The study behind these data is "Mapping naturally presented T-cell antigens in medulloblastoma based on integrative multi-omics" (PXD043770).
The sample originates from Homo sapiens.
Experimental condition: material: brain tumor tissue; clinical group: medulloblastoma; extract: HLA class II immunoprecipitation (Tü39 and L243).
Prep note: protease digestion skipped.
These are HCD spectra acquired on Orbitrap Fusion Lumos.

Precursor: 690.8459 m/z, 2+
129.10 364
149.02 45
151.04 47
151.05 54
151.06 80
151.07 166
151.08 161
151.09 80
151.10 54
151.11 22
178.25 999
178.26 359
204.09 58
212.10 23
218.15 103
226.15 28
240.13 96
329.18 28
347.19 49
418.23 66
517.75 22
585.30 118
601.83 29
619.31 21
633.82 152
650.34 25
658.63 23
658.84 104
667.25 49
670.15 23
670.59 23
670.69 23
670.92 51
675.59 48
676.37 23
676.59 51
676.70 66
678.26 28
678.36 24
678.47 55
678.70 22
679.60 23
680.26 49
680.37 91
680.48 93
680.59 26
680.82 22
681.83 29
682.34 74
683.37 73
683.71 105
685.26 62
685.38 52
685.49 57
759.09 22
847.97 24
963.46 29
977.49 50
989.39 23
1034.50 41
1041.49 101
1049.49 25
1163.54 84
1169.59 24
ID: NPKFM[Oxidation]ETVAEKA (99%)
Mods: oxidation on M5; Chemical formula: C60H97N15O20S; Theoretical neutral mass: 1379.6755 Da; Precursor error: +1.3 ppm; Intensity explained: 22%; Backbone bonds with an ion: 6 of 11; From protein: Clusterin (CLU, P10909); Species: Homo sapiens; Neutral mass: 1379.677 Da; Order not fixed by the main ion series: F4-V8, K11-A12
Fragment annotation: y2 = 218.15; y3 = 347.19; y4 = 418.23; y9 = 1041.49; y10 = 1169.59; y10 2+ = 585.30; y11 2+ = 633.82; b2 = 212.10; b8 = 963.46; b9 = 1034.50; b9 2+ = 517.75; b10 = 1163.54; y3-H2O = 329.18; y9-CH4SO = 977.49; y11-CH4SO 2+ = 601.83; p-CH4SO 2+ = 658.84; p-H2O 2+ = 681.83; p-NH3 2+ = 682.34